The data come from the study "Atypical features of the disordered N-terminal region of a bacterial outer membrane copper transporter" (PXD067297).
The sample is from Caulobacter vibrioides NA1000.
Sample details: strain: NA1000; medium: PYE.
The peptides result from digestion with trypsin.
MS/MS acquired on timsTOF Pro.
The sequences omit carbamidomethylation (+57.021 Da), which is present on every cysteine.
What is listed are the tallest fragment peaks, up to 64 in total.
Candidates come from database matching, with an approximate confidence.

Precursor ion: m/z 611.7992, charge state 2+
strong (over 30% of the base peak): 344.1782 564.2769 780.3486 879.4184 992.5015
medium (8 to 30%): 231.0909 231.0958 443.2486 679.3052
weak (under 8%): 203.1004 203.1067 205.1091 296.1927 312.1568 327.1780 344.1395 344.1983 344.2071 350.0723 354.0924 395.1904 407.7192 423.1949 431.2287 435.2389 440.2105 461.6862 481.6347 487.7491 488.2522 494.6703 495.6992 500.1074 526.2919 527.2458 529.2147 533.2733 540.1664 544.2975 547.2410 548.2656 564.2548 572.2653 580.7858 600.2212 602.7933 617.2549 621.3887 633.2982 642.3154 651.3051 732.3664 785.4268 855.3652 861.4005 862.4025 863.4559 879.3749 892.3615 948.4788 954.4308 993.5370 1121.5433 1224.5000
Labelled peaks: a2 (203.1004), b2 (231.0958), b3 (344.1782), y7(2+) (440.2105), b4 (443.2486), y8-H2O(2+) (487.7491), y8-H2O(2+)+i (488.2522), b5-H2O (526.2919), b5 (544.2975), y4 (564.2769), prec-H2O(2+) (602.7933), y5 (679.3052), y6 (780.3486), y7-H2O (861.4005), y7 (879.4184), y8 (992.5015), y9 (1121.5433)
Potential peptides:
  TEIVTDPYRE, probability 0.99
Chemical formula: C53H83N13O20
Calculated mass: 1221.5877 Da
Matched intensity: 78%
Protein match: Release factor glutamine methyltransferase (prmC, Q9A9T7)
Protein positions: 41-50
Organism: Caulobacter vibrioides
Specificity: one end was not made by the enzyme
Order taken from the database: P7-E10